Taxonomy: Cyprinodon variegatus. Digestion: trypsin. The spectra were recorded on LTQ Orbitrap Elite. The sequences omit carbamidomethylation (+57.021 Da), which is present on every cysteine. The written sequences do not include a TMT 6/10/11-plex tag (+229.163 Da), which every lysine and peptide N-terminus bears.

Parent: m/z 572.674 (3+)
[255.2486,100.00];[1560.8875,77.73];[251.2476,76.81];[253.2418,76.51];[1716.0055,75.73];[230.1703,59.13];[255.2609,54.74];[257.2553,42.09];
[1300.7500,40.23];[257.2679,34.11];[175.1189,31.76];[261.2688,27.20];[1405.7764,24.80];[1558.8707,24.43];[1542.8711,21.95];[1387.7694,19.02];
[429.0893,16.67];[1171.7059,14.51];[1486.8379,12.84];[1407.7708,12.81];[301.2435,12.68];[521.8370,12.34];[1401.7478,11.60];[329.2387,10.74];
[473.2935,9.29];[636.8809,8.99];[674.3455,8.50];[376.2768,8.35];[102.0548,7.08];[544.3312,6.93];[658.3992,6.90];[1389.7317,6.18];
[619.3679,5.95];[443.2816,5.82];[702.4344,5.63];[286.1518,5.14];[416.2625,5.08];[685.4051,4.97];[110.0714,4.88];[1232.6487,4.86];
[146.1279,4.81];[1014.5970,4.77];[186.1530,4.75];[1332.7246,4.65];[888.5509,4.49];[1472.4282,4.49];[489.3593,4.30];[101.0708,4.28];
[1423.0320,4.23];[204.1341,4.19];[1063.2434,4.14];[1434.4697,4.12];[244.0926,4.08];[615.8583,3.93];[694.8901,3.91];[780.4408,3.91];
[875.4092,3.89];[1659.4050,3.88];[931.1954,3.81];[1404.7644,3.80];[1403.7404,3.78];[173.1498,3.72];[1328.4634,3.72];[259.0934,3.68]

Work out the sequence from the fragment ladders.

Neutral precursor mass: 1715.000 Da, from m/z 572.674 at charge 3+.

y ions: C-terminus first, starting mass water plus a proton (19.018):
y1 175.1189: +156.1011 = R
y3 416.2625: +241.1436 = a gap, perhaps L/I + Q
y5 674.3455: +258.0830 = a mass that would fit E + E
y(n) 1387.7694: +713.4239 = a stretch that the mass alone does not identify
From: last y ion; to: whole peptide (MH+); difference: 328.24 = V with the terminal +229.16

b series | from N-terminus | start H+ (1.007):
b1 329.2387: +328.2314 = V with the terminal +229.16
b2 443.2816: +114.0429 = N
b4 685.4051: +242.1235 = a gap, perhaps E + L/I
b6 1171.7059: +486.3008 = a gap, perhaps E + K(+229.16)
b7 1300.7500: +129.0441 = E
Delta mass, final b ion to full peptide (MH+ minus water): 397.25 = a stretch that the mass alone does not identify

Given the precursor mass, the b ion at 685.4051 and the y ion at 674.3455 break bonds that are 357.26 apart: K(+229.16)
Given the precursor mass, the b ion at 1171.7059 and the y ion at 674.3455 break bonds that are 129.04 apart: E

Together the steps give VN[242.1235]KEE[241.1436]R, with each open stretch written as its mass.

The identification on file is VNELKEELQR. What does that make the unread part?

The gap of 242.1235 is EL, calculated 242.127.
The gap of 241.1436 is LQ, calculated 241.143.
The whole peptide comes to 1714.998 Da, against 1715.000 measured.

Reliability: high
Peak labels:
prec	1716.01
whole tag	230.17
b7	1300.75
y1	175.12
y9	1387.77
b6	1171.71
a1	301.24
b5++	521.84
b1	329.24
y5	674.35
Imm-E	102.05
a3	544.33
b2	443.28
y2-NH3	286.15
y3	416.26
b4	685.41
Imm-Q	101.07